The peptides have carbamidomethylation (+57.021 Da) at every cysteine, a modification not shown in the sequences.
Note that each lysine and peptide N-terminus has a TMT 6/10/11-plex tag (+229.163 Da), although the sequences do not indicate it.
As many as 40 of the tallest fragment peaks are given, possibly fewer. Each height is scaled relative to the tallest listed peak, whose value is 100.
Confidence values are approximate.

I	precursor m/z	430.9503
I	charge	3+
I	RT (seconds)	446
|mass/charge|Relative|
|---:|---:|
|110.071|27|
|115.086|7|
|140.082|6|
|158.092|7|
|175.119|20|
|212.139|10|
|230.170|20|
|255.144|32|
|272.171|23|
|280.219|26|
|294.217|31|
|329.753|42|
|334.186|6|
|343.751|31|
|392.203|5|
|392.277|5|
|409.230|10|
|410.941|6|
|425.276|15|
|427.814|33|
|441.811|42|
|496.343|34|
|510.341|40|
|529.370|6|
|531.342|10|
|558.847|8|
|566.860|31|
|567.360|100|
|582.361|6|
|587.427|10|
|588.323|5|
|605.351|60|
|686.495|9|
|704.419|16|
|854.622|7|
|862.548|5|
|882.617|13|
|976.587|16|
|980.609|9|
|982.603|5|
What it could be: {"KVPVHPR": "99%"}
Mods: only the fixed ones
Matched intensity: 55%
Bond coverage: 6 of 6
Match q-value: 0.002
Protein: Trehalose synthase-like protein (CTHT_0019540, G0S338)
Location: 1009-1015
Observed mass: 1289.829 Da
Stretches of unproven order: none
Identified fragments: 175.119 [y1], 272.171 [y2], 409.230 [y3], 605.351 [y5], 704.419 [y6], 587.427 [b1], 294.217 [b1 2+], 686.495 [b2], 343.751 [b2 2+], 392.277 [b3 2+], 882.617 [b4], 441.811 [b4 2+], 510.341 [b5 2+], 158.092 [y1-NH3], 255.144 [y2-NH3], 392.203 [y3-NH3], 588.323 [y5-NH3], 854.622 [a4], 425.276 [precursor-NH3 3+], 334.186 [int(PVH)], 110.071 [immonium H], 230.170 [cleaved tag]

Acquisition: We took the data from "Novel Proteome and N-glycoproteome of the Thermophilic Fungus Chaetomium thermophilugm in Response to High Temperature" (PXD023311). Species sampled: Thermochaetoides thermophila. Sample conditions: strain: CGMCC 3.17990; material: mycelium; medium: CCM medium; time: 3 days growth; temperature: 30, 50 and 55 °C mixed in one TMT set; fraction: 18. The digest was prepared with trypsin. Fragmentation was carried out by HCD, with Q Exactive Plus as the instrument.